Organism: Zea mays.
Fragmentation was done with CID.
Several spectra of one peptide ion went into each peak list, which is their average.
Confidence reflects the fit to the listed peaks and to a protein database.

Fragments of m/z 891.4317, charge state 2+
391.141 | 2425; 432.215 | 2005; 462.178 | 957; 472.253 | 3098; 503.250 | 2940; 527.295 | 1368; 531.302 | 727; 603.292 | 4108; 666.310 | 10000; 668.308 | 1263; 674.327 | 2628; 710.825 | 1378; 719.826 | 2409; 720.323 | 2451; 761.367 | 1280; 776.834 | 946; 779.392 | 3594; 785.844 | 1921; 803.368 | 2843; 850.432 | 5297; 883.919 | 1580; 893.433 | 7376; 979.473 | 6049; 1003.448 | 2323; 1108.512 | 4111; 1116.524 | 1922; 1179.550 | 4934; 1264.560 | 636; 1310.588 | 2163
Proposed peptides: {"IVMQMAEEAIYAQER": 0.99}
Modified residues: none | Chemical formula: C76H124N20O25S2 | Calculated mass: 1780.8488 Da | Explained intensity: 81% | Bond coverage: 10 of 14 | Order taken from the database: I1-M3, Q13-R15
Peak labels:
391.14 int MQM
432.22 y3
462.18 int MQMA
472.25 b4
503.25 y4
603.29 b5
666.31 y5
674.33 b6
710.83 y12-H2O++
719.83 y12++
720.32 y12++ M+1
776.83 y13-NH3++
779.39 y6
803.37 b7
850.43 y7
979.47 y8
1003.45 b9
1108.51 y9
1116.52 b10
1179.55 y10
1310.59 y11